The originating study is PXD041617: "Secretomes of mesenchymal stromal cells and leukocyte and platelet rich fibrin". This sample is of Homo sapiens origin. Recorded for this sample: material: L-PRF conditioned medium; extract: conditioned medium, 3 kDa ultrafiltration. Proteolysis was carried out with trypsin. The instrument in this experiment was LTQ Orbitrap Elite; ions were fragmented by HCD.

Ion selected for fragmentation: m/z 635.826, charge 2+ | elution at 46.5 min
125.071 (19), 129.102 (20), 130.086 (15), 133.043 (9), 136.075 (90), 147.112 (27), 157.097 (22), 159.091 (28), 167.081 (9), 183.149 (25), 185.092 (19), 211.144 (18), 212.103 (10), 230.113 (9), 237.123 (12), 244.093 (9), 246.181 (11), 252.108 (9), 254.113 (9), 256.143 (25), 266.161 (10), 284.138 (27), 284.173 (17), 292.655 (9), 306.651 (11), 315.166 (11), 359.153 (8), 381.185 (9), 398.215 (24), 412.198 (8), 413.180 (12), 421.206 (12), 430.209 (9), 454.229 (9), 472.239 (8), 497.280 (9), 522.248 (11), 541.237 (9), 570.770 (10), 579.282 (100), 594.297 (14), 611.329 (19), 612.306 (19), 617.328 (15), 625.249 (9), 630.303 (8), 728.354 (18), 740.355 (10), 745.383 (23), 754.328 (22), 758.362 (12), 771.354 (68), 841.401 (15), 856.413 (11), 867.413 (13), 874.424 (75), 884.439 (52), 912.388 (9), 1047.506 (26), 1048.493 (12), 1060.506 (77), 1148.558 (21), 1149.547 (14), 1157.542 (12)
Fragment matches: y1 = 147.112, y2 = 246.181, y5 = 617.328, y6 = 745.383, y7 = 874.424, y8 = 1060.506, y9 2+ = 579.282, b2 = 211.144, y1-H2O = 129.102, y1-NH3 = 130.086, y6-NH3 = 728.354, y7-H2O = 856.413, y8-NH3 2+ = 522.248, y9-NH3 2+ = 570.770, a2 = 183.149, int. PWE = 413.180, int. PWEQ = 541.237, immonium W = 159.091
Likeliest peptide: LPWEQNEQVK
Confidence in the match: 0.99
Intensity explained: 39% | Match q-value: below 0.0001 | Neutral mass: 1269.637 Da | Cleavage: one end was not made by the enzyme | Order taken from the database: N6-Q8